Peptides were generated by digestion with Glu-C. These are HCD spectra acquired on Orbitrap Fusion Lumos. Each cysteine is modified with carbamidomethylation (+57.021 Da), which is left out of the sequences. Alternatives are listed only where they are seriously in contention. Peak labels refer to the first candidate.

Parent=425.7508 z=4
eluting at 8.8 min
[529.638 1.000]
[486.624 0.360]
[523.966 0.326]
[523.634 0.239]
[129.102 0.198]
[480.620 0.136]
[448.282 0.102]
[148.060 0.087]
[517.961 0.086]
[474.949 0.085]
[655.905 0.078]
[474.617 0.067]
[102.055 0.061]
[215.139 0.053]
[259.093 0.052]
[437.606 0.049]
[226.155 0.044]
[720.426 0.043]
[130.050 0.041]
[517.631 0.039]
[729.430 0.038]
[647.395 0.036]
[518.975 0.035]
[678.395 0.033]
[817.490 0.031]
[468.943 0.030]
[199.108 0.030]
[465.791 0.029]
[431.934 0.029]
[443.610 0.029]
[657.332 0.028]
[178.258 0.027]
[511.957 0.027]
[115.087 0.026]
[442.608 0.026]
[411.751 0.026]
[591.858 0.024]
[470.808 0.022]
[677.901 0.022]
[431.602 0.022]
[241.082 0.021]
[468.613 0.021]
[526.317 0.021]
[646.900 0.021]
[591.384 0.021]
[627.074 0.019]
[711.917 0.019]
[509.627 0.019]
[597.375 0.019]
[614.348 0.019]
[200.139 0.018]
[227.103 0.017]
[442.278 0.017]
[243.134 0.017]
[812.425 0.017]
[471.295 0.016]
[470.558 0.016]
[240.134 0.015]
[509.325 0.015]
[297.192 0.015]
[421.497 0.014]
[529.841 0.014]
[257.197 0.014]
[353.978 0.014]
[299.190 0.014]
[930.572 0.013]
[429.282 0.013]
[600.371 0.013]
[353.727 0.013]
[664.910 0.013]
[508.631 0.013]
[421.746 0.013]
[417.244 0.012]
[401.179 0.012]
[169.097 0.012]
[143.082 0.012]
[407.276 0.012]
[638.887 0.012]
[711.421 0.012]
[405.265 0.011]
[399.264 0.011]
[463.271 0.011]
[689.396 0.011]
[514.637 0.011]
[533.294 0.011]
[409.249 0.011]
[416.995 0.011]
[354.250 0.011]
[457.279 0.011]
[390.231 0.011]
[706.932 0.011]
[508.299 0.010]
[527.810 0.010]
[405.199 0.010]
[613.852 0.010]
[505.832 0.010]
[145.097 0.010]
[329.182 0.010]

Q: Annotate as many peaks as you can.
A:
148.060: y1
405.199: y3
533.294: y4
689.396: y5
817.490: y6
409.249: y6(2+)
930.572: y7
465.791: y7(2+)
529.841: y8(2+)
448.282: y10(3+)
729.430: y11(2+)
486.624: y11(3+)
529.638: y12(3+)
243.134: b2
130.050: y1-H2O
259.093: y2-H2O
457.279: y7-NH3(2+)
720.426: y11-H2O(2+)
215.139: a2
421.497: precursor-NH3(4+)
257.197: KK internal
401.179: EDR internal
102.055: imm. E
421.746: precursor-NH3(4+) iso1

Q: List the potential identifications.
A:
1) IEDRQKLKRKKEE - almost certain, 99%

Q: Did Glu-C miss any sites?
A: The peptide has 2, after E2 and E12.

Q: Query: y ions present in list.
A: y1, y3, y4, y5, y6, y7, y8, y10, y11 and y12.

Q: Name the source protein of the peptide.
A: Something about silencing protein 10 (UTP3, Q9NQZ2), residues 382 to 394.